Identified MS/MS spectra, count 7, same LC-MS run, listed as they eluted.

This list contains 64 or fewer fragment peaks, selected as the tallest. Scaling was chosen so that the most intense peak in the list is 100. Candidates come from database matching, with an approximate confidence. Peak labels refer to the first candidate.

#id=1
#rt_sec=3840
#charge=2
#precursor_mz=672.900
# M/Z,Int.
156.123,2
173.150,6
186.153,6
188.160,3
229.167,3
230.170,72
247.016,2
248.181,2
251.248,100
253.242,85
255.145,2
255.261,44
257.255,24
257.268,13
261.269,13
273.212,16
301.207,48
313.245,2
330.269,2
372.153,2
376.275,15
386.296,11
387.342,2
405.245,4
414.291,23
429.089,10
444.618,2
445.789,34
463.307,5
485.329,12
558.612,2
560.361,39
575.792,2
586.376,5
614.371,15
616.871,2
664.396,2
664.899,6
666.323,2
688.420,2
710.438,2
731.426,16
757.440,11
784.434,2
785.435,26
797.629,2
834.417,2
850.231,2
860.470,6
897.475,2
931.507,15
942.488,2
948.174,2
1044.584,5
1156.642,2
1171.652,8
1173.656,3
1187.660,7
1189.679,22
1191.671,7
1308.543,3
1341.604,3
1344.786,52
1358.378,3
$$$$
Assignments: 230.17 [cleaved tag], 1344.79 [precursor], 301.21 [b1], 560.36 [y3], 785.44 [b6], 414.29 [b2], 731.43 [y5], 273.21 [a1], 931.51 [y7], 376.28 [y1], 614.37 [b4], 485.33 [b3], 386.30 [a2], 757.44 [a6], 860.47 [y6], 463.31 [y2], 586.38 [a4], 1044.58 [y8], 372.15 [int. AEGN]
ID: [TMT6plex]-AIAEGNPSK[TMT6plex] (prob. 99%)
Molecular formula: C53[13C]8H103N13[15N]2O18
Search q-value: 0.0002
Species: Cyprinodon variegatus
Precursor neutral mass: 1343.785 Da
Residues whose order the peaks leave open: G5-N6

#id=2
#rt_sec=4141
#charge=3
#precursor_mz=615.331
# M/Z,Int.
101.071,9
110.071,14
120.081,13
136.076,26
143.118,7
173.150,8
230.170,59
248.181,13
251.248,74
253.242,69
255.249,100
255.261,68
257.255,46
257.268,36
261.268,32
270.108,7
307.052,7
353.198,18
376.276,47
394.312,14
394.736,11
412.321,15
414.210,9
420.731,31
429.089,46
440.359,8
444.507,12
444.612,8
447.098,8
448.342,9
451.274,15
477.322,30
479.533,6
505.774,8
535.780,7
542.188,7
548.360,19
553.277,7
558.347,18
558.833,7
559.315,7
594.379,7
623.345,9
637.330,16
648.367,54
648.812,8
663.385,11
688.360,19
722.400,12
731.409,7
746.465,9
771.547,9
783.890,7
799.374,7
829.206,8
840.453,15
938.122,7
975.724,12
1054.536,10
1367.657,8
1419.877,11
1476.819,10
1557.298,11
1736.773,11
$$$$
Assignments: 230.17 [cleaved tag], 648.37 [b3], 376.28 [y1], 477.32 [y2], 136.08 [Y immonium], 548.36 [y3], 688.36 [b4-NH3], 353.20 [b4²⁺], 120.08 [F immonium], 663.39 [y4], 101.07 [Q immonium], 648.81 [b9²⁺], 1367.66 [b10]
ID: [TMT6plex]-RFDGYANQDATK[TMT6plex] (prob. 99%)
Molecular formula: C75[13C]8H128N20[15N]2O25
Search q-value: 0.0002
Precursor neutral mass: 1842.971 Da
Residues whose order the peaks leave open: R1-D3, Y5-Q8

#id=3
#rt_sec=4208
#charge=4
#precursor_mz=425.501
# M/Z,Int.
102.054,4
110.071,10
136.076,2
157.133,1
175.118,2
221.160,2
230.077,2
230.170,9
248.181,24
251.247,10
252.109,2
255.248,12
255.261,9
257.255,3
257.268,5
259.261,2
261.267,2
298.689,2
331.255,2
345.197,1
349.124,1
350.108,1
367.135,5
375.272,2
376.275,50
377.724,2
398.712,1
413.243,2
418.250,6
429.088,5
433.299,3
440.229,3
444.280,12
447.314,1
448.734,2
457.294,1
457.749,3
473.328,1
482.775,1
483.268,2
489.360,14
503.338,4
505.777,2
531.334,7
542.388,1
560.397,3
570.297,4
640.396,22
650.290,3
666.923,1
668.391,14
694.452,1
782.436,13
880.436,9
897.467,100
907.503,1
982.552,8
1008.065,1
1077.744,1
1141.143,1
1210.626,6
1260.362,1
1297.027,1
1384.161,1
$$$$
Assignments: 897.47 [b6], 376.28 [y1], 640.40 [a4], 668.39 [b4], 489.36 [y2], 782.44 [b5], 110.07 [H immonium], 230.17 [cleaved tag], 880.44 [b6-NH3], 531.33 [b3], 418.25 [b2], 1210.63 [b9], 367.14 [int. HND], 503.34 [a3], 570.30 [b8²⁺], 102.05 [E immonium], 560.40 [y3], 440.23 [b6-H2O²⁺], 230.08 [int. ND], 505.78 [b7²⁺], 252.11 [int. HN], 542.39 [y3-H2O]
ID: [TMT6plex]-TSIHNDIEALK[TMT6plex] (prob. 99%)
Molecular formula: C69[13C]8H129N17[15N]2O23
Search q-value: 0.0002
Species: Cyprinodon variegatus
Precursor neutral mass: 1697.975 Da
Residues whose order the peaks leave open: T1-S2

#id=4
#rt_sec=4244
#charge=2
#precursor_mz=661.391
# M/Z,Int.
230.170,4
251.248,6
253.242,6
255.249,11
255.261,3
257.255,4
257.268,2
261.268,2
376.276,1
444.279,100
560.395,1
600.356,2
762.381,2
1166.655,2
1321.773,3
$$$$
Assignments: 230.17 [cleaved tag], 1321.77 [precursor], 762.38 [b6], 376.28 [y1], 560.40 [y3]
ID: [TMT6plex]-TSAASDLAK[TMT6plex] (prob. 90%)
Molecular formula: C51[13C]8H102N12[15N]2O19
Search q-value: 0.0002
Species: Cyprinodon variegatus
Precursor neutral mass: 1320.767 Da
Residues whose order the peaks leave open: T1-D6, L7-A8

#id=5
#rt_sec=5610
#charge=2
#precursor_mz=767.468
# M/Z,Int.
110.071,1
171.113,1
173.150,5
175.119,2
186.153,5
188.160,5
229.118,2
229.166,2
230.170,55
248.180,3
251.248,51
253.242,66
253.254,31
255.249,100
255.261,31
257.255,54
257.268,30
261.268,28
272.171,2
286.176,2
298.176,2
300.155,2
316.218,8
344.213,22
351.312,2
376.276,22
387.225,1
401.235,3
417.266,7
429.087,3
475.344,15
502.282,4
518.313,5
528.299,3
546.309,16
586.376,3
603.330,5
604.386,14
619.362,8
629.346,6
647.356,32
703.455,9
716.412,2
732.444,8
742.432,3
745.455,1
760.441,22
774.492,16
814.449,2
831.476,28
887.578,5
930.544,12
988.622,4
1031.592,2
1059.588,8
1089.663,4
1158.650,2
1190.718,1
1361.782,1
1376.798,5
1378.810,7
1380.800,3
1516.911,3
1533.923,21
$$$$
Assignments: 230.17 [cleaved tag], 647.36 [b4], 831.48 [b6], 376.28 [y1], 760.44 [b5], 344.21 [b1], 1533.92 [precursor], 774.49 [y5], 546.31 [b3], 475.34 [y2], 604.39 [y3], 930.54 [b7], 703.46 [y4], 1059.59 [b8], 619.36 [a4], 316.22 [a1], 732.44 [a5], 417.27 [a2], 629.35 [b4-H2O], 887.58 [y6], 518.31 [a3], 988.62 [y7], 1089.66 [y8], 742.43 [b5-H2O], 586.38 [y3-H2O], 528.30 [b3-H2O], 814.45 [b6-NH3], 286.18 [int. TIA], 1158.65 [b9], 1031.59 [a8], 300.16 [int. AVE], 1190.72 [y9], 387.23 [int. TTIA]
ID: [TMT6plex]-NTTTIAVEVK[TMT6plex] (prob. 99%)
Molecular formula: C62[13C]8H122N14[15N]2O21
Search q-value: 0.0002
Species: Cyprinodon variegatus
Precursor neutral mass: 1532.921 Da
Residues whose order the peaks leave open: none

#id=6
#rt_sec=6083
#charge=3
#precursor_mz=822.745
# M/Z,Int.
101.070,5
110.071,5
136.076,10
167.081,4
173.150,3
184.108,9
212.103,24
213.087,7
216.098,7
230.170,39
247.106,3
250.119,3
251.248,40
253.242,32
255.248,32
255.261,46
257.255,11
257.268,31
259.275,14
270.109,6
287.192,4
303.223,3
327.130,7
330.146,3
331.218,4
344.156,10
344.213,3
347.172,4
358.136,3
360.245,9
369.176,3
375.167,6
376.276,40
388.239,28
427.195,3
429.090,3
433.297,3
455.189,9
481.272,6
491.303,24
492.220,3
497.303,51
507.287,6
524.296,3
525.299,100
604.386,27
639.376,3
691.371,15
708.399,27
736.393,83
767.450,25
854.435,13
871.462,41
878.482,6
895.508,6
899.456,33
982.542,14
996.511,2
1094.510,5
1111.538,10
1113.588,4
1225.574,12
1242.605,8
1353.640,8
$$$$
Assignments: 525.30 [b3], 736.39 [b5], 497.30 [a3], 871.46 [a6], 376.28 [y1], 230.17 [cleaved tag], 899.46 [b6], 388.24 [b2], 604.39 [y3], 708.40 [a5], 767.45 [y4], 212.10 [int. PN], 491.30 [y2], 982.54 [y6], 1225.57 [b10], 1111.54 [b8], 136.08 [Y immonium], 360.25 [a2], 184.11 [int. PN-CO], 455.19 [int. PDGGQ], 1353.64 [b11], 327.13 [int. PDGG], 213.09 [int. PD], 216.10 [int. SQ], 895.51 [y5], 375.17 [int. PNY], 878.48 [y5-NH3], 507.29 [b3-H2O], 270.11 [int. PDG], 1094.51 [b8-NH3], 110.07 [H immonium], 101.07 [Q immonium], 287.19 [b1], 1113.59 [y7], 358.14 [int. DGGQ], 996.51 [b7]
ID: [TMT6plex]-GTHPNYPDGGQMSQYLDK[TMT6plex] (prob. 99%)
Molecular formula: C102[13C]8H166N26[15N]2O34S
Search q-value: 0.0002
Species: Cyprinodon variegatus
Precursor neutral mass: 2465.213 Da
Residues whose order the peaks leave open: P4-N5

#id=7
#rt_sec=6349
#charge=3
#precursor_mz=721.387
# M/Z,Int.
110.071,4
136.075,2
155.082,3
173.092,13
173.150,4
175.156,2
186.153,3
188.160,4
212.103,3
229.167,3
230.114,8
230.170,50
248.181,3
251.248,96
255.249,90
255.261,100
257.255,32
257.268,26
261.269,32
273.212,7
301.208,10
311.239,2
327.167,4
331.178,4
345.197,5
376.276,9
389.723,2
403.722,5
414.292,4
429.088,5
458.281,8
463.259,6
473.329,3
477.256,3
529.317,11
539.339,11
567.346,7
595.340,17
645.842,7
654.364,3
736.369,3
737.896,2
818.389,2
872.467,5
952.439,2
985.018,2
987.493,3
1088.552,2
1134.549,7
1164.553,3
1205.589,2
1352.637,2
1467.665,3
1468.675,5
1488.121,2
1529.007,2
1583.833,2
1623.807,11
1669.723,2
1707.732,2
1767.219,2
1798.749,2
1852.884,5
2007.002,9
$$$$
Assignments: 230.17 [cleaved tag], 539.34 [y2], 529.32 [b3], 1623.81 [b10], 301.21 [b1], 376.28 [y1], 273.21 [a1], 645.84 [b7²⁺], 872.47 [y5], 414.29 [b2], 654.36 [y3], 987.49 [y6], 136.08 [Y immonium], 818.39 [b5]
ID: [TMT6plex]-ALDEC[Carbamidomethyl]K[TMT6plex]DAFDYK[TMT6plex] (prob. 90%)
Molecular formula: C88[13C]12H155N18[15N]3O29S
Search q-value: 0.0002
Species: Cyprinodon variegatus
Precursor neutral mass: 2161.139 Da
Residues whose order the peaks leave open: E4-C5, A8-F9

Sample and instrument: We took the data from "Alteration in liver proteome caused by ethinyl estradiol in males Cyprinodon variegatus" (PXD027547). This sample is of Cyprinodon variegatus origin. Recorded for this sample: run type: fraction series; material: liver; sex: male; TMT mix: 5 ethinyl estradiol 100 ng/L pools and 5 solvent control (DMSO) pools; time: 7 days exposure. The protease here was trypsin. Instrument used: LTQ Orbitrap Elite.